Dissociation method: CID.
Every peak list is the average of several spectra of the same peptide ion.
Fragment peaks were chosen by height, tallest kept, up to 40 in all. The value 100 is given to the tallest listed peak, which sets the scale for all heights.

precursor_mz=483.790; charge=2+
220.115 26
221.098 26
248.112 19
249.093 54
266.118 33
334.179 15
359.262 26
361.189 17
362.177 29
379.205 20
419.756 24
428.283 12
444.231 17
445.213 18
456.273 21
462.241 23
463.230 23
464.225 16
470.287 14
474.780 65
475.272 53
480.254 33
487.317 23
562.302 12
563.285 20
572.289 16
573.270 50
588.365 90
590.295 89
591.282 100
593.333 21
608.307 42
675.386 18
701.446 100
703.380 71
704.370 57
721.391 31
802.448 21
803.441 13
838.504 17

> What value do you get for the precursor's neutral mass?
Neutral mass: 965.565 Da; formula: (m/z − 1.00728) × 2.

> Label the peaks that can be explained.
y3 at 359.262; y4 at 487.317; y5 at 588.365; y6 at 701.446; y7 at 838.504; y7^2 at 419.756; b2 at 266.118; b3 at 379.205; b4 at 480.254; b5 at 608.307; b6 at 721.391; y4-17 at 470.287; b2-18 at 248.112; b2-17 at 249.093; b3-17 at 362.177; b4-18 at 462.241; b5-18 at 590.295; b5-17 at 591.282; b6-18 at 703.380; b6-17 at 704.370; b7-18 at 802.448; parent-18^2 at 474.780; parent-17^2 at 475.272; internal ITQL at 456.273; b7-18 isotope at 803.441

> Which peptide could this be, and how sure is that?
QHITQLVK - 0.99